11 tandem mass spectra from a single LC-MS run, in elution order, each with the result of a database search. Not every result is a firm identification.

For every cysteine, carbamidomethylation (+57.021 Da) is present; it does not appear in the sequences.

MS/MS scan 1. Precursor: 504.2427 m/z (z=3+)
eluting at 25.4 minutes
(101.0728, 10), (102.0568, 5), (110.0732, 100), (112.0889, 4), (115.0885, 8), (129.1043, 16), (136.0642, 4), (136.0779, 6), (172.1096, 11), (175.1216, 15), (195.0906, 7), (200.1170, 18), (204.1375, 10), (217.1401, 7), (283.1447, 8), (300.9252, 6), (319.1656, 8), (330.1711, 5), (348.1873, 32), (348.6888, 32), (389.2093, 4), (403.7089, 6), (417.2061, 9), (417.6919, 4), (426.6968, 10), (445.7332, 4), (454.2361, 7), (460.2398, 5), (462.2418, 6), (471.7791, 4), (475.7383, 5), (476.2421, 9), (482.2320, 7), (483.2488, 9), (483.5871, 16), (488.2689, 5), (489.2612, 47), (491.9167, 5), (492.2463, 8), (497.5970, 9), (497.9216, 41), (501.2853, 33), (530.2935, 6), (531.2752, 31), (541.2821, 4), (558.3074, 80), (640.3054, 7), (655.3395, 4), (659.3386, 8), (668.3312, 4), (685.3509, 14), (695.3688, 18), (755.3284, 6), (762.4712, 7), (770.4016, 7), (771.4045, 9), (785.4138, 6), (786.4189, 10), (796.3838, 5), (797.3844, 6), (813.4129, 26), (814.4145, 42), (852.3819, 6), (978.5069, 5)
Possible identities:
- AAHHIEPDGTYN[Deamidated]GK	high
Bonds covered: 8 of 13; Precursor neutral mass: 1509.706 Da
Peak identities: y2 204.1375 | y3 319.1656 | y4 482.2320 | y6 640.3054 | y7 755.3284 | y8 852.3819 | y8²⁺ 426.6968 | b4 417.2061 | b5 530.2935 | b6 659.3386 | b6²⁺ 330.1711 | y1-H2O 129.1043 | y8-H2O²⁺ 417.6919 | a2 115.0885 | a4 389.2093 | imm. E 102.0568 | imm. H 110.0732 | imm. Y 136.0779

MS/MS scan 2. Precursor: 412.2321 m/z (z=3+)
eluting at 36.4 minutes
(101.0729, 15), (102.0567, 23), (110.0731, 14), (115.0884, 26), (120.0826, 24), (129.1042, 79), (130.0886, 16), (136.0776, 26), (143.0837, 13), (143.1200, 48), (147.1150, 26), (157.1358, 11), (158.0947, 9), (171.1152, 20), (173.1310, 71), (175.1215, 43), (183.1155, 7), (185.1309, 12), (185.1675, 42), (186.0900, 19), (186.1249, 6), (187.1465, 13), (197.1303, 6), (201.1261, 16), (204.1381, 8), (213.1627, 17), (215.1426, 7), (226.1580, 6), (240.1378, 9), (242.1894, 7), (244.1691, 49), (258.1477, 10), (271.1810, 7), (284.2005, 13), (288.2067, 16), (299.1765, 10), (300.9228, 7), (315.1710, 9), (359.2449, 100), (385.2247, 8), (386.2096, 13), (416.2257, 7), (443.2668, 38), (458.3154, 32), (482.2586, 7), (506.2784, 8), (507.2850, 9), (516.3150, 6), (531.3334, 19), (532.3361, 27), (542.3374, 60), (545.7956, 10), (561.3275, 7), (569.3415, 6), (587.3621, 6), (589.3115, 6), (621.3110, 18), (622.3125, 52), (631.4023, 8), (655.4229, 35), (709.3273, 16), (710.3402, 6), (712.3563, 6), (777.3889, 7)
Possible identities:
- KMTLDELQQK as its M+1 isotope	low
Precursor neutral mass: 1233.674 Da (M+1 peak)
Peak identities: y1 147.1150 | y4 516.3150 | b5 589.3115 | b7²⁺ 416.2257 | y1-NH3 130.0886 | y2-NH3 258.1477 | y3-NH3 386.2096

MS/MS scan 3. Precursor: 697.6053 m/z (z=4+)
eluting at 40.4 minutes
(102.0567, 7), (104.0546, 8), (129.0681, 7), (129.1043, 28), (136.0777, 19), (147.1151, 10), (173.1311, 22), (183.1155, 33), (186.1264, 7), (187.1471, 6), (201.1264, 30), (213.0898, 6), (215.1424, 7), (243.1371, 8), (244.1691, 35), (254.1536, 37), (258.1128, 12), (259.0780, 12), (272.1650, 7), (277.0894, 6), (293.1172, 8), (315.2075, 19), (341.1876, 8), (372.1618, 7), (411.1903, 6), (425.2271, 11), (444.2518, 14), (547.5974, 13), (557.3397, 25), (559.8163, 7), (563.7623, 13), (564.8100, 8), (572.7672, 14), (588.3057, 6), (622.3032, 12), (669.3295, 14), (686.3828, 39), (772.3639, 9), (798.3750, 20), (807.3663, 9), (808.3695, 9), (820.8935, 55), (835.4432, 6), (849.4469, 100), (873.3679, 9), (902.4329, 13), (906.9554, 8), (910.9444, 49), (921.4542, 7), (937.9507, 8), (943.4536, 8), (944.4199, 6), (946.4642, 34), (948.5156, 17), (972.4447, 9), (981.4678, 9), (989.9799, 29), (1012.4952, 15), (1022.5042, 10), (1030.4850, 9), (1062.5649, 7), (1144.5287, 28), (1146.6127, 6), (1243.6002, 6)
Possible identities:
- KGSESVKTETVPPTDEHEADFDIVR as its M+1 isotope	low
Precursor neutral mass: 2786.392 Da (M+1 peak)
Peak identities: y7 835.4432 | y13²⁺ 772.3639 | y14²⁺ 820.8935 | y14³⁺ 547.5974 | b2 186.1264 | b6 588.3057 | b11 1146.6127 | b11-H2O²⁺ 564.8100 | imm. E 102.0567

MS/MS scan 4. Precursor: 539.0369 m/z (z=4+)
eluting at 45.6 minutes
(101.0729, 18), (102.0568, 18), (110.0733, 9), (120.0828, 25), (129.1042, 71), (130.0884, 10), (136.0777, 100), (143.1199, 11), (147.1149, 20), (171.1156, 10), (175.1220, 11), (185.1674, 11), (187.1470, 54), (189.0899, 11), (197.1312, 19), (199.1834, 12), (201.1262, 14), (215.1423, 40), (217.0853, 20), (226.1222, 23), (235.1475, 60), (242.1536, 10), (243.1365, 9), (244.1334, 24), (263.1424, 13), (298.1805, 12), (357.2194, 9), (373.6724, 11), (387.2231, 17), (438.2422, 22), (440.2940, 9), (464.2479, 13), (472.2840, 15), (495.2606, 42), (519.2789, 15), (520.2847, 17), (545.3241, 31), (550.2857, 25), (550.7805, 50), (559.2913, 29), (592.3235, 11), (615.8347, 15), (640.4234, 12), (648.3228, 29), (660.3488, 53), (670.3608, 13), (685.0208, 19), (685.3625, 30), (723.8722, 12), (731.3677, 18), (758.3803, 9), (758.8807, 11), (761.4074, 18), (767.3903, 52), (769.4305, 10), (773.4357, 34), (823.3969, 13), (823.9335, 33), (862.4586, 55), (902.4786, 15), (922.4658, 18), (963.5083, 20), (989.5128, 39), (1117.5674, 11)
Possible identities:
- VYDKISSEIQSEIDQNRK as its M+1 isotope	very high
Bonds covered: 14 of 17; Precursor neutral mass: 2152.118 Da (M+1 peak)
Peak identities: y1 147.1149 | y4 545.3241 | y5 660.3488 | y6 773.4357 | y6²⁺ 387.2231 | y7 902.4786 | y8 989.5128 | y8²⁺ 495.2606 | y9 1117.5674 | y9²⁺ 559.2913 | y10²⁺ 615.8347 | y12²⁺ 723.8722 | y13²⁺ 767.3903 | y14²⁺ 823.9335 | y15³⁺ 592.3235 | y17³⁺ 685.0208 | b2 263.1424 | b8 922.4658 | y1-H2O 129.1042 | y1-NH3 130.0884 | y9-H2O²⁺ 550.2857 | y9-NH3²⁺ 550.7805 | y13-H2O²⁺ 758.3803 | y13-NH3²⁺ 758.8807 | a2 235.1475 | internal-SE-CO 189.0899 | internal-IS 201.1262 | internal-EI-CO 215.1423 | internal-SE 217.0853 | internal-IQ 242.1536 | internal-EI 243.1365 | internal-DK 244.1334 | internal-DKI 357.2194 | internal-YDKI 520.2847 | imm. Q 101.0729 | imm. E 102.0568 | imm. Y 136.0777

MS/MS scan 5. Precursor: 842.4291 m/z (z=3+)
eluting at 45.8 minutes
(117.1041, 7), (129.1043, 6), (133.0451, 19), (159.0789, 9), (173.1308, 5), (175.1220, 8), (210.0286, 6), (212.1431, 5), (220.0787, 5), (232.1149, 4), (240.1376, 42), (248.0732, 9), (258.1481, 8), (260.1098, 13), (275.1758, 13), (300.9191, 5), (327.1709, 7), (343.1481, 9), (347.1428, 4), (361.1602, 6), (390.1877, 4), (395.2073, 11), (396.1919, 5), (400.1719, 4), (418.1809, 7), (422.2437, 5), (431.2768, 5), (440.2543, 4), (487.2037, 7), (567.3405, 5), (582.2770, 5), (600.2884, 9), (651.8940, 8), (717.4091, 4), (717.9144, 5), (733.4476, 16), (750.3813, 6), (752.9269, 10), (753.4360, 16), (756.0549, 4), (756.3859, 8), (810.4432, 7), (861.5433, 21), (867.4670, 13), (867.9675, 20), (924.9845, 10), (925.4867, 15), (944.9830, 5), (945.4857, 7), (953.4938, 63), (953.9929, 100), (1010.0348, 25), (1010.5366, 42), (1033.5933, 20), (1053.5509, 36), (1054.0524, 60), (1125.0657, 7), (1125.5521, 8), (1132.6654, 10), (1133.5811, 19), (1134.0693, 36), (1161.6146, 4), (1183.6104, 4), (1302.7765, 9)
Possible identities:
- GTVCSLGDNDAMGLVGDKPLKGYR as its M+2 isotope	very high
Bonds covered: 17 of 23; Precursor neutral mass: 2524.265 Da (M+2 peak)
Peak identities: y1 175.1220 | y3 395.2073 | y6 733.4476 | y7 861.5433 | y7²⁺ 431.2768 | y9 1033.5933 | y10 1132.6654 | y12 1302.7765 | y12²⁺ 651.8940 | y13²⁺ 717.4091 | y14²⁺ 752.9269 | y15²⁺ 810.4432 | y16²⁺ 867.4670 | y17²⁺ 924.9845 | y18²⁺ 953.4938 | y19²⁺ 1010.0348 | y20²⁺ 1053.5509 | b2 159.0789 | b3 258.1481 | b4 418.1809 | y18-NH3²⁺ 944.9830 | y21-NH3²⁺ 1125.0657 | b3-H2O 240.1376 | b4-H2O 400.1719 | b5-H2O 487.2037 | b6-H2O 600.2884 | a4 390.1877 | internal-CS-CO 220.0787 | internal-VC-CO 232.1149 | internal-CS 248.0732 | internal-VC 260.1098 | internal-TVC-H2O 343.1481 | internal-VCS 347.1428 | internal-TVC 361.1602 | imm. C(cam) 133.0451 | y13²⁺+i 717.9144 | y16²⁺+i 867.9675 | y17²⁺+i 925.4867 | y18-NH3²⁺+i 945.4857 | y18²⁺+i 953.9929 | y19²⁺+i 1010.5366 | y20²⁺+i 1054.0524

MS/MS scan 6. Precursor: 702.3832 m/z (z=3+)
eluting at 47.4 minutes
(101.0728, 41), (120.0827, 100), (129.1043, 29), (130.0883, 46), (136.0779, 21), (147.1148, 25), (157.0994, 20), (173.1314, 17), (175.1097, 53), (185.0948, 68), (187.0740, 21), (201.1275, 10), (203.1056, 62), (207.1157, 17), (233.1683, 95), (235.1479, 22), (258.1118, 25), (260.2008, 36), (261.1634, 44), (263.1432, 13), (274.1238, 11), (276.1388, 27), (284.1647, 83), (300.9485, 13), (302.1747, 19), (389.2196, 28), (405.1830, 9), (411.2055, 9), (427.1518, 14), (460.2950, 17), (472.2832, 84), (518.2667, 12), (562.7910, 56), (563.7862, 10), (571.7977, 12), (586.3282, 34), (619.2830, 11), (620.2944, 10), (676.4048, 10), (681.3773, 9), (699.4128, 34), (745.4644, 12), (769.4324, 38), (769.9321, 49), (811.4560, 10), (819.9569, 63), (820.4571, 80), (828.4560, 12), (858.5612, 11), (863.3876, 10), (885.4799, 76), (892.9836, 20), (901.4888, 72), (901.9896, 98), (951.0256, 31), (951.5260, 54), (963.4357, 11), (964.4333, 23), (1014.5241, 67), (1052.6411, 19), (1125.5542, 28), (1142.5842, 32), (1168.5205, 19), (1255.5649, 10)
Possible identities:
- TTVYTGEDALGHLATIANKK as its M+2 isotope	high
Bonds covered: 10 of 19; Precursor neutral mass: 2104.128 Da (M+2 peak)
Peak identities: y1 147.1148 | y4 460.2950 | y7 745.4644 | y8 858.5612 | y10 1052.6411 | y13²⁺ 676.4048 | y15²⁺ 769.4324 | y16²⁺ 819.9569 | y17²⁺ 901.4888 | y18²⁺ 951.0256 | b2 203.1056 | b3 302.1747 | y1-H2O 129.1043 | y1-NH3 130.0883 | y17-NH3²⁺ 892.9836 | b2-H2O 185.0948 | b3-H2O 284.1647 | a2 175.1097 | imm. Y 136.0779 | y15²⁺+i 769.9321 | y16²⁺+i 820.4571 | y17²⁺+i 901.9896 | y18²⁺+i 951.5260

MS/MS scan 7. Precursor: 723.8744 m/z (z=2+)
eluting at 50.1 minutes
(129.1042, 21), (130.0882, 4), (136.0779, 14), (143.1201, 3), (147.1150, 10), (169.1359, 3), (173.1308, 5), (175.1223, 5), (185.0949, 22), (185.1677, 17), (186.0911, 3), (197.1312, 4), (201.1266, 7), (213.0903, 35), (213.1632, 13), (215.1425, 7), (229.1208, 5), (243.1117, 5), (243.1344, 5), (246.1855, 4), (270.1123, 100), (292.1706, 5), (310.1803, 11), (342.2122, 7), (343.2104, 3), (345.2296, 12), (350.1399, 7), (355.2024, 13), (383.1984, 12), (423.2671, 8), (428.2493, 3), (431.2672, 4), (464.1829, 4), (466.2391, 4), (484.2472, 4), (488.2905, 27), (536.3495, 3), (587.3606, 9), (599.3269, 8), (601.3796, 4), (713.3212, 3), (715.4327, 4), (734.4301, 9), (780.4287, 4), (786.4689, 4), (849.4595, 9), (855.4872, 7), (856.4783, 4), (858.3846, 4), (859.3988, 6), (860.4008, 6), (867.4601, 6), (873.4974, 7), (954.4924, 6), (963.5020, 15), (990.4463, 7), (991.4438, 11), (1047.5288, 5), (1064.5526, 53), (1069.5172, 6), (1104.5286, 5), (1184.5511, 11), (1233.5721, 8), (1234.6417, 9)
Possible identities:
- [Delta:H(2)C(2)]-DAGITNDFVGGQVK	high
Bonds covered: 11 of 13; Precursor neutral mass: 1445.734 Da
Peak identities: y1 147.1150 | y2 246.1855 | y4 431.2672 | y5 488.2905 | y6 587.3606 | y7 734.4301 | y8 849.4595 | y9 963.5020 | y10 1064.5526 | b2 213.0903 | b3 270.1123 | b4 383.1984 | b5 484.2472 | b7 713.3212 | y1-H2O 129.1042 | y1-NH3 130.0882 | y10-NH3 1047.5288 | b5-H2O 466.2391 | a2 185.0949 | a4 355.2024 | internal-GQ 186.0911 | internal-IT-H2O 197.1312 | internal-IT 215.1425 | internal-GGQ 243.1117

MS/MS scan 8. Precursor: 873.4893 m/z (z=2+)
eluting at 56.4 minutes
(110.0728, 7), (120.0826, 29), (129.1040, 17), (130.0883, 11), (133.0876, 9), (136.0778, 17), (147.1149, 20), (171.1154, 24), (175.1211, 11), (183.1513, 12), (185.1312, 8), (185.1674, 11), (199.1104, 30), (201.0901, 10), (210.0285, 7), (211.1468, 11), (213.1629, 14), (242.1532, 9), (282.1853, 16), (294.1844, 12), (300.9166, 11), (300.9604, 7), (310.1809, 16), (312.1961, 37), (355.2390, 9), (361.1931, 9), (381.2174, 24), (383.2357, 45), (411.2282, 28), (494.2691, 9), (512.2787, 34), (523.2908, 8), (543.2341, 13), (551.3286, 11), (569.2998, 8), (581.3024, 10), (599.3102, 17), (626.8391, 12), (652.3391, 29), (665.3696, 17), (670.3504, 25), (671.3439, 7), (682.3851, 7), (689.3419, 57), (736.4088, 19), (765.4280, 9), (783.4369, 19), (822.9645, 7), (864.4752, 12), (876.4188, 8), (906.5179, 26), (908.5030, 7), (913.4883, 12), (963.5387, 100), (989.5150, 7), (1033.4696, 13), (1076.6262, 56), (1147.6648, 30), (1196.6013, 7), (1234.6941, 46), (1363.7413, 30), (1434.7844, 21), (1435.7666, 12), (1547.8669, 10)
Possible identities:
- TPLAESAIGGLANGLAYK	very high
Bonds covered: 15 of 17; Precursor neutral mass: 1744.964 Da; Specificity: one end was not made by the enzyme
Peak identities: y1 147.1149 | y2 310.1809 | y3 381.2174 | y5 551.3286 | y6 665.3696 | y7 736.4088 | y9 906.5179 | y10 963.5387 | y11 1076.6262 | y12 1147.6648 | y13 1234.6941 | y14 1363.7413 | y15 1434.7844 | y16 1547.8669 | y17²⁺ 822.9645 | b2 199.1104 | b3 312.1961 | b4 383.2357 | b5 512.2787 | b6 599.3102 | b7 670.3504 | b8 783.4369 | y1-H2O 129.1040 | y1-NH3 130.0883 | b3-H2O 294.1844 | b5-H2O 494.2691 | b6-H2O 581.3024 | b7-H2O 652.3391 | b8-H2O 765.4280 | a2 171.1154 | a4 355.2390 | precursor-H2O²⁺ 864.4752 | internal-PL-CO 183.1513 | internal-LA 185.1312 | internal-AE 201.0901 | internal-PL 211.1468 | internal-AIG 242.1532 | internal-PLA 282.1853 | internal-PLAE 411.2282 | internal-PLAESA 569.2998 | imm. Y 136.0778

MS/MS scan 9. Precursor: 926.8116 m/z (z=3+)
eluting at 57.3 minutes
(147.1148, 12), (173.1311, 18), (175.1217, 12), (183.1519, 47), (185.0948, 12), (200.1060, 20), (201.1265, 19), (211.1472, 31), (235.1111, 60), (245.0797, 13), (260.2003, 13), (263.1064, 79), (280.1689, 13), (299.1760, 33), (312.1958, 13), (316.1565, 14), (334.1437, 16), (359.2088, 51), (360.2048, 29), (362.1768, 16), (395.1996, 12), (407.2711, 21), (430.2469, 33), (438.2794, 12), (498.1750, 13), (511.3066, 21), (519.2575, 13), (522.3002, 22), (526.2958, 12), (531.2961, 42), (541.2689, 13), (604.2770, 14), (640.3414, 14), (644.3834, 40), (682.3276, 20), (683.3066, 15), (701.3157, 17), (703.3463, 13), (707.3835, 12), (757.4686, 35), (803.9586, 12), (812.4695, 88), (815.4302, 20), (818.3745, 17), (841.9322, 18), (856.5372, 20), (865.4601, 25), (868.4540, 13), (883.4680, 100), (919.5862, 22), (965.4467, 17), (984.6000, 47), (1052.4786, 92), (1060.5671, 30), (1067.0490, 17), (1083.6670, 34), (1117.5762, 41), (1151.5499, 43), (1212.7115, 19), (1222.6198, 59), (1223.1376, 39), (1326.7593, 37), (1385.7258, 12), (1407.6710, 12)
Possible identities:
- DFAPLTSGGFIHYCEYPVLVHNLK as its M+1 isotope	high
Bonds covered: 8 of 23; Precursor neutral mass: 2777.413 Da (M+1 peak)
Peak identities: y1 147.1148 | y2 260.2003 | y4 511.3066 | y8 919.5862 | y18²⁺ 1067.0490 | y19²⁺ 1117.5762 | y21³⁺ 815.4302 | b2 263.1064 | b3 334.1437 | a2 235.1111

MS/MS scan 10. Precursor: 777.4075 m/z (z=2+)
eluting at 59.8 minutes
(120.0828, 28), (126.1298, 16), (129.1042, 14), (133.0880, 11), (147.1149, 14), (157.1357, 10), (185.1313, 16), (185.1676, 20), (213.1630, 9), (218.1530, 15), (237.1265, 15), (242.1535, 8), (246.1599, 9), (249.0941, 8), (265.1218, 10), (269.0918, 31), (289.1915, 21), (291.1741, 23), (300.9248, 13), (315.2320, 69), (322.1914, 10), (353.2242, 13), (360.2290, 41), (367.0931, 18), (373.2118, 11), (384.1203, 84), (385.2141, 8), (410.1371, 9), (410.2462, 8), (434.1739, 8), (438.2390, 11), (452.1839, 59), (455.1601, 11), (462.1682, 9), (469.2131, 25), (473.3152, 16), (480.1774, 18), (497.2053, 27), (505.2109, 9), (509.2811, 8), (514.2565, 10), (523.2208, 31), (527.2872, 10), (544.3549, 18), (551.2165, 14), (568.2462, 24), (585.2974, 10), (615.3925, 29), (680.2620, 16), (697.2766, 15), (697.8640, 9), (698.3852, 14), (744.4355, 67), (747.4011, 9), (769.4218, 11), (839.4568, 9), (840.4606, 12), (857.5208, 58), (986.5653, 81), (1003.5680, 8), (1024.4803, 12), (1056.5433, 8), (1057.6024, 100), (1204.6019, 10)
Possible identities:
- D[Dehydrated]GNDLAEIEAAIAAAK	moderate
- DGND[Dehydrated]LAEIEAAIAAAK	very low
Precursor neutral mass: 1552.800 Da
Peak identities for the first candidate: y1 147.1149 | y2 218.1530 | y3 289.1915 | y4 360.2290 | y5 473.3152 | y6 544.3549 | y7 615.3925 | y8 744.4355 | y9 857.5208 | y10 986.5653 | y11 1057.6024 | b3 269.0918 | b4 384.1203 | b5 497.2053 | b6 568.2462 | y1-H2O 129.1042 | b4-NH3 367.0931 | b5-NH3 480.1774 | b6-NH3 551.2165 | b7-NH3 680.2620 | a5 469.2131 | internal-LA-CO 157.1357 | internal-LA 185.1313 | internal-IEAA 385.2141

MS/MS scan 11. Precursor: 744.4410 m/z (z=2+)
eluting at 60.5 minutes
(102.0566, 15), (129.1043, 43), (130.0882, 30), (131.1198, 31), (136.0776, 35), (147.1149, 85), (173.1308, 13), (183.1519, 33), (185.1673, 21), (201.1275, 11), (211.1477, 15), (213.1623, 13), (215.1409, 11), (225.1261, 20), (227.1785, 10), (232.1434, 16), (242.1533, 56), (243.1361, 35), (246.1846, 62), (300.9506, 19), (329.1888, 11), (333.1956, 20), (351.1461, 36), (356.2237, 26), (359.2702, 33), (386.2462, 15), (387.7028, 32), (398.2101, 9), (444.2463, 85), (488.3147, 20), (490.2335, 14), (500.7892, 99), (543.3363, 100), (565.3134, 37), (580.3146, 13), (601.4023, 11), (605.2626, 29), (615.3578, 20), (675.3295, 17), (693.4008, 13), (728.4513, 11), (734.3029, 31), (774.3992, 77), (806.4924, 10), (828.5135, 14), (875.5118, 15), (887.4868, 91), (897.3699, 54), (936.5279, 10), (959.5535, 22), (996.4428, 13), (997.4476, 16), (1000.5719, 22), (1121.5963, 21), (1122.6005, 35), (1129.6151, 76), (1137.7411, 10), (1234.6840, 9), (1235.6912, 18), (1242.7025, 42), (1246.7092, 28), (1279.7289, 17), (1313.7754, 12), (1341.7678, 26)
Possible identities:
- RGDGAPVVIIELVK, carrying a sodium ion in place of a proton (+21.982 Da) at an undetermined site	high
Precursor neutral mass: 1486.867 Da
Peak identities: y1 147.1149 | y2 246.1846 | y3 359.2702 | y4 488.3147 | y5 601.4023 | y11 1137.7411 | b3 351.1461 | b7 675.3295 | b8 774.3992 | b8²⁺ 387.7028 | b9 887.4868 | b9²⁺ 444.2463 | b10 1000.5719 | b10²⁺ 500.7892 | b11 1129.6151 | b11²⁺ 565.3134 | b12 1242.7025 | b13 1341.7678 | y1-H2O 129.1043 | y1-NH3 130.0882 | y13-H2O 1313.7754 | internal-VI-CO 185.1673 | internal-VI 213.1623 | internal-IE-CO 215.1409 | internal-IE-H2O 225.1261 | internal-II 227.1785 | internal-IE 243.1361 | internal-IIE 356.2237 | imm. E 102.0566

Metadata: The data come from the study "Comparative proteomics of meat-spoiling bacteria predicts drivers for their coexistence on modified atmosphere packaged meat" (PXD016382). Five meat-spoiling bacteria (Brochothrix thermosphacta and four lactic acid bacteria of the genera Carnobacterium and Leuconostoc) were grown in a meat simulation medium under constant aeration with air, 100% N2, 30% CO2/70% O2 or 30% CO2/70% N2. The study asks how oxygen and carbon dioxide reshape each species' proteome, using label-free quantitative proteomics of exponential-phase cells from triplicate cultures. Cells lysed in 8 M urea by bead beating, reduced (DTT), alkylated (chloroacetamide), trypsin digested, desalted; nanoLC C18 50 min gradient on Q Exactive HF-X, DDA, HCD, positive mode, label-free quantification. Conditions of this sample: material: bacterial cells; medium: meat simulation medium; time: exponential growth phase. Protein cleavage by trypsin. The spectra come from Q Exactive HF-X, and fragmentation was by HCD.